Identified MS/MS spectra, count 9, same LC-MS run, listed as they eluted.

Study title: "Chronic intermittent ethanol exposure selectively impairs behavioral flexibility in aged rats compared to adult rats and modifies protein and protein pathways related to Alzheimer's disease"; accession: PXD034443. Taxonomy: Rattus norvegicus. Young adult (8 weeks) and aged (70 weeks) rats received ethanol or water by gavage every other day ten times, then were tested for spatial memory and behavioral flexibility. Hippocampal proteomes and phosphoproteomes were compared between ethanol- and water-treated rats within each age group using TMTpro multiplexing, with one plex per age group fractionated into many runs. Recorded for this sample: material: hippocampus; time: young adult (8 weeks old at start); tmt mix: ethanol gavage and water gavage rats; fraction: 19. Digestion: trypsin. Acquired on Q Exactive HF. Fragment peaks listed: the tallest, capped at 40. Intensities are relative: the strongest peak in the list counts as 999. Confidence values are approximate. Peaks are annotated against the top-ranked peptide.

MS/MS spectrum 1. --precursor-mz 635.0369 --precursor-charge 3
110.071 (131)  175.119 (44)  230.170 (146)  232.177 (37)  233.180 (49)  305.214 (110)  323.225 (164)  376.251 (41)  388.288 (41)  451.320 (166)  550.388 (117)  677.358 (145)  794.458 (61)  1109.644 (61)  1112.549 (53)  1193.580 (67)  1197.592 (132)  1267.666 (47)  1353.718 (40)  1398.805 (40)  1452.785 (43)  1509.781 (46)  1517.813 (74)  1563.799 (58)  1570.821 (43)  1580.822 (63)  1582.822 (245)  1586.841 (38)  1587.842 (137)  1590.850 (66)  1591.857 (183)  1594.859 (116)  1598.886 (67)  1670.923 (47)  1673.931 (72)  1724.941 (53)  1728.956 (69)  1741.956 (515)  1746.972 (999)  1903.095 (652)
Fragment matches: y1+ (451.320), y2+ (550.388), y4+ (794.458), y7+ (1398.805), b1+ (376.251), b5+ (1109.644), b7+ (1353.718), b7++ (677.358), b8+ (1452.785), precursor+ (1903.095), cleaved tag (305.214)
Likeliest peptide: [TMTpro]-AEGK[TMTpro]DEDVK[TMTpro]
ID confidence: 90%
Not ruled out: none
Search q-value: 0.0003 | Order not shown by the fragments: G3-D5, E6-D7

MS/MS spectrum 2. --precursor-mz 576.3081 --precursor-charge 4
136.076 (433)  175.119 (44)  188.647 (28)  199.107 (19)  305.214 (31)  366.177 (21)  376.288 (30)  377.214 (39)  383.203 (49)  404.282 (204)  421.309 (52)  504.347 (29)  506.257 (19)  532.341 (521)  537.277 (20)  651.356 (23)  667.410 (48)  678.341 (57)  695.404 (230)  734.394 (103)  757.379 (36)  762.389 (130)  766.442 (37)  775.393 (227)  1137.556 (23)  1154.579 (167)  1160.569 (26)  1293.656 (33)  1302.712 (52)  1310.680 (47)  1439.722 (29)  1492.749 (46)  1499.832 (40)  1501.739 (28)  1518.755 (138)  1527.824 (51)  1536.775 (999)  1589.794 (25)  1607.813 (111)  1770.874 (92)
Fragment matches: y1+ (175.119), y3+ (377.214), y4+ (506.257), y6+ (678.341), y7+ (775.393), y11+ (1154.579), y12+ (1310.680), y13+ (1439.722), y14+ (1536.775), y15+ (1607.813), y16+ (1770.874), b1+ (404.282), b2+ (532.341), b3+ (695.404), b4+ (766.442), b9+ (1302.712), b11+ (1527.824), y7-H2O+ (757.379), y11-NH3+ (1137.556), y12-NH3+ (1293.656), y14-H2O+ (1518.755), y15-H2O+ (1589.794), a1+ (376.288), a2+ (504.347), a3+ (667.410), a11+ (1499.832), int PT (199.107), int PER (383.203), int PERPG (537.277), Imm-Y (136.076), cleaved tag (305.214)
Likeliest peptide: [TMTpro]-VQYAPERPGPQPTAETTR
ID confidence: 99%
Not ruled out: none
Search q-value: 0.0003 | Organism: Rattus norvegicus | Order not shown by the fragments: P8-G9, P10-Q11, T13-A14

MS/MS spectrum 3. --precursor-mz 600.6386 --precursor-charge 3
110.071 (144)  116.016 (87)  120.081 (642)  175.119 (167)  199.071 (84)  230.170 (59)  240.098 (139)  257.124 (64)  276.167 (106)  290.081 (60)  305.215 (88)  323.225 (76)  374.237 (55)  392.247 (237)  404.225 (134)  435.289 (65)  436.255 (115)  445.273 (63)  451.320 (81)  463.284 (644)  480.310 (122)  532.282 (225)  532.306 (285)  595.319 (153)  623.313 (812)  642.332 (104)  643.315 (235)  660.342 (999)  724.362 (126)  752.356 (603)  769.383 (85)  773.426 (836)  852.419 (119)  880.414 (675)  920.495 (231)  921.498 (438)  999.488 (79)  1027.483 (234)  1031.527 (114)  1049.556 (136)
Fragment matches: y1+ (175.119), y2+ (276.167), y3+ (404.225), y4+ (532.282), y5+ (660.342), y6+ (773.426), y7+ (920.495), b1+ (392.247), b2+ (463.284), b3+ (623.313), b4+ (752.356), b5+ (880.414), b6+ (1027.483), y5-H2O+ (642.332), y5-NH3+ (643.315), y8-NH3+ (1031.527), b2-H2O+ (445.273), a2+ (435.289), a3+ (595.319), a4+ (724.362), a5+ (852.419), a6+ (999.488), int QQ (257.124), int C[Carbamidomethyl]E (290.081), Imm-F (120.081), cleaved tag (305.215)
Likeliest peptide: [TMTpro]-SAC[Carbamidomethyl]EQFIQQQTR
ID confidence: 99%
Not ruled out: none
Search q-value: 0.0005 | Order not shown by the fragments: none

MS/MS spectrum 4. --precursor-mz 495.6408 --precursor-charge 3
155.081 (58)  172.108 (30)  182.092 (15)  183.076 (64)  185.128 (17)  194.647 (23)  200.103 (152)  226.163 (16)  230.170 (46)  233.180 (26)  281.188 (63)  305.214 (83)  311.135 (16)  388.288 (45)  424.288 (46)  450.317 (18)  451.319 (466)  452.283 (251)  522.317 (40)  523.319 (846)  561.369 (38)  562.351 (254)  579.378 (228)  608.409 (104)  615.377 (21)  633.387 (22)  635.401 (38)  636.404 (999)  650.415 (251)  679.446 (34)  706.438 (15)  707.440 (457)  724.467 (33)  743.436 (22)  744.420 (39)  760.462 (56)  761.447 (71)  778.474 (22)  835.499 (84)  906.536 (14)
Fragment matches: y1+ (451.319), y1++ (226.163), y2+ (579.378), y3+ (650.415), y4+ (778.474), b1+ (452.283), b2+ (523.319), b3+ (636.404), b4+ (707.440), b5+ (835.499), b6+ (906.536), y2-H2O+ (561.369), y2-NH3+ (562.351), y3-NH3+ (633.387), y4-H2O+ (760.462), y4-NH3+ (761.447), a1+ (424.288), a3+ (608.409), a4+ (679.446), int AQ-CO (172.108), int AL (185.128), int AQ (200.103), cleaved tag (305.214)
Likeliest peptide: [TMTpro]-FALAQAQK[TMTpro]
ID confidence: 99%
Not ruled out: none
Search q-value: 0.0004 | Organism: Rattus norvegicus | Order not shown by the fragments: none

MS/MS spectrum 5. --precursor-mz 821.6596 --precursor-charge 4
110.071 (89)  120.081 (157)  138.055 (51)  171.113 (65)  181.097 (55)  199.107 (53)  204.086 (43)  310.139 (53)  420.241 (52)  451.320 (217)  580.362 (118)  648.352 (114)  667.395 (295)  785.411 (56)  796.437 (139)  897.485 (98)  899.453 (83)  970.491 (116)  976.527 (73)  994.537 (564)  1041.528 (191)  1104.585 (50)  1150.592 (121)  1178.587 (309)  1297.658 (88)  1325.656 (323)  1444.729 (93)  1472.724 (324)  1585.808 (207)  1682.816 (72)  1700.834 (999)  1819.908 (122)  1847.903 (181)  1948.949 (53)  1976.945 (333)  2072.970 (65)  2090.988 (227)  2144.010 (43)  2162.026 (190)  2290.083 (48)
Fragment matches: y1+ (451.320), y2+ (580.362), y3+ (667.395), y4+ (796.437), y5+ (897.485), y6+ (994.537), b1+ (420.241), b3+ (648.352), b4+ (785.411), b5+ (899.453), b6+ (970.491), b7+ (1041.528), b8+ (1178.587), b9+ (1325.656), b10+ (1472.724), b11+ (1585.808), b12+ (1700.834), b13+ (1847.903), b14+ (1976.945), b15+ (2090.988), b16+ (2162.026), b17+ (2290.083), y6-H2O+ (976.527), y7-H2O+ (1104.585), b12-H2O+ (1682.816), b15-H2O+ (2072.970), b16-H2O+ (2144.010), a8+ (1150.592), a9+ (1297.658), a10+ (1444.729), a13+ (1819.908), a14+ (1948.949), int PT-CO (171.113), int PT-H2O (181.097), int PT (199.107), Imm-H (110.071), Imm-F (120.081)
Likeliest peptide: [TMTpro]-DIDHNAAHFFLDFENAQPTESEK[TMTpro]
ID confidence: 99%
Not ruled out: none
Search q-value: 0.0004 | Organism: Rattus norvegicus | Order not shown by the fragments: I2-D3

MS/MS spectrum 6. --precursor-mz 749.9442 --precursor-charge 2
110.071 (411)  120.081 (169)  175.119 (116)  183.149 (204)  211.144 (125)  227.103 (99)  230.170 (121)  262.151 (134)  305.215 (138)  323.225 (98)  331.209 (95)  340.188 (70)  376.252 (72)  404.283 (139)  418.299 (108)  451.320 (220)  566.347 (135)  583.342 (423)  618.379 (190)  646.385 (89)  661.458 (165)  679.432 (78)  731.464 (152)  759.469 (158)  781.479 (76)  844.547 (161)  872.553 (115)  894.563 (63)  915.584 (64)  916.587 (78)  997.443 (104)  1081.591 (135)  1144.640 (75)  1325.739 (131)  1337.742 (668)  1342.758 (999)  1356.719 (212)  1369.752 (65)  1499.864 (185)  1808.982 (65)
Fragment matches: y1+ (175.119), y2+ (262.151), y9+ (1081.591), b1+ (418.299), b4+ (781.479), b5+ (894.563), cleaved tag (305.215)
Likeliest peptide: [TMTpro]-LYLSLLTESR
ID confidence: 90%
Not ruled out: none
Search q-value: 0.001 | Order not shown by the fragments: Y2-S4, L6-E8

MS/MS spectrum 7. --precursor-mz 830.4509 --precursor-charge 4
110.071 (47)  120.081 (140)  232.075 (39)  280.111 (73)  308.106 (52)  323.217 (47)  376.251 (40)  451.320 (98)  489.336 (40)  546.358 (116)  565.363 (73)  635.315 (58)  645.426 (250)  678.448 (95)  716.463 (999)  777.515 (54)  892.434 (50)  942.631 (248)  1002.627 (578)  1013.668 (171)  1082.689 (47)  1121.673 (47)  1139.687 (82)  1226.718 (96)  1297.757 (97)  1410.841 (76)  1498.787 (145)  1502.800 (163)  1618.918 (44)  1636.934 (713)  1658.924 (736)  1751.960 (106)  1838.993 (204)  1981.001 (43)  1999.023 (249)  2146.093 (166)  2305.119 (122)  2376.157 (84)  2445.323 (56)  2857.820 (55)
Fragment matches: y1+ (451.320), y2+ (565.363), y3+ (678.448), y4+ (777.515), y6+ (1002.627), y7+ (1139.687), y8+ (1226.718), y9+ (1297.757), y10+ (1410.841), y12+ (1636.934), y13+ (1751.960), y14+ (1838.993), y15+ (1999.023), y16+ (2146.093), b1+ (376.251), b2+ (489.336), b3+ (546.358), b4+ (645.426), b5+ (716.463), b7+ (942.631), b8+ (1013.668), y12-H2O+ (1618.918), y15-H2O+ (1981.001), int AC[Carbamidomethyl] (232.075), int C[Carbamidomethyl]F-CO (280.111), int C[Carbamidomethyl]F (308.106), int PELASH (635.315), Imm-H (110.071), Imm-F (120.081)
Likeliest peptide: [TMTpro]-ALGVALLAC[Carbamidomethyl]FC[Carbamidomethyl]SDPELASHPQVLNK[TMTpro]
ID confidence: 99%
Not ruled out: none
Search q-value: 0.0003 | Organism: Rattus norvegicus | Order not shown by the fragments: P14-E15, P20-Q21

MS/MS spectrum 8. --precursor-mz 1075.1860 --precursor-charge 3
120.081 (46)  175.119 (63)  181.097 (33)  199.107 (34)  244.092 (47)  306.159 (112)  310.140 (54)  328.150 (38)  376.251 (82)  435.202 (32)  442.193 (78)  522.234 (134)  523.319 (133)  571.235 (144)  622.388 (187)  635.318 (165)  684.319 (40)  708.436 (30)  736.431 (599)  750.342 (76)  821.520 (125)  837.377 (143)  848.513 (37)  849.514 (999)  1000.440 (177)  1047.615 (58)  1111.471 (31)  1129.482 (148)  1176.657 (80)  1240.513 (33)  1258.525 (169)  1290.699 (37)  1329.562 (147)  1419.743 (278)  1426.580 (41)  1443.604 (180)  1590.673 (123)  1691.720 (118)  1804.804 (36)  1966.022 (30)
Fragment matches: y1+ (175.119), y2+ (306.159), y3+ (435.202), y4+ (522.234), y5+ (635.318), y6+ (750.342), y7+ (837.377), y8+ (1000.440), y9+ (1129.482), y10+ (1258.525), y11+ (1329.562), y12+ (1443.604), y13+ (1590.673), y14+ (1691.720), y15+ (1804.804), b1+ (376.251), b2+ (523.319), b3+ (622.388), b4+ (736.431), b5+ (849.514), b7+ (1047.615), b8+ (1176.657), b9+ (1290.699), b10+ (1419.743), b15+ (1966.022), y9-H2O+ (1111.471), y10-H2O+ (1240.513), y12-NH3+ (1426.580), a4+ (708.436), a5+ (821.520), int PT-H2O (181.097), int PT (199.107), int EN (244.092), int PTE-H2O (310.140), int PTE (328.150), int PTEN (442.193), int PTENE (571.235), int PTENEL (684.319), Imm-F (120.081)
Likeliest peptide: [TMTpro]-AFVNLPTENELTFNAEEYSDISEMR
ID confidence: 99%
Not ruled out: none
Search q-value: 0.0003 | Organism: Rattus norvegicus | Order not shown by the fragments: P6-T7

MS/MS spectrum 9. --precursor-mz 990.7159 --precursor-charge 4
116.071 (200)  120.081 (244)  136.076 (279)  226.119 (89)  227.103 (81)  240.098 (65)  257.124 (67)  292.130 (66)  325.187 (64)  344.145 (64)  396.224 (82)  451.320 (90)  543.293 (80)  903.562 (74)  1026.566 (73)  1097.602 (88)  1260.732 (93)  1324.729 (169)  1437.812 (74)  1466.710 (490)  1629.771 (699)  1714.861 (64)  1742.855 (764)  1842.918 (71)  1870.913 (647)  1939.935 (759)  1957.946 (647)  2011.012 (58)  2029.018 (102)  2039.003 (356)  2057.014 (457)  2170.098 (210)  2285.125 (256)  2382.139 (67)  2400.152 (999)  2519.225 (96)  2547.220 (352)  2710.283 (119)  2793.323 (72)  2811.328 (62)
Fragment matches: y1+ (116.071), b10+ (1466.710), b11+ (1629.771), b12+ (1742.855), b13+ (1870.913), b14+ (1957.946), b15+ (2057.014), b16+ (2170.098), b17+ (2285.125), b18+ (2400.152), b19+ (2547.220), b20+ (2710.283), b21+ (2811.328), y2-H2O+ (226.119), y2-NH3+ (227.103), b14-H2O+ (1939.935), b15-H2O+ (2039.003), b18-H2O+ (2382.139), b21-H2O+ (2793.323), a12+ (1714.861), a13+ (1842.918), a15+ (2029.018), a19+ (2519.225), int QQ (257.124), int QY (292.130), int LDD (344.145), Imm-F (120.081), Imm-Y (136.076)
Likeliest peptide: [TMTpro]-ESAEERPTFDYLQSVLDDFYTATEGQYQQQP
ID confidence: 90%
Not ruled out: none
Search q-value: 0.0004 | Organism: Rattus norvegicus | Order not shown by the fragments: E1-D10, A22-Q30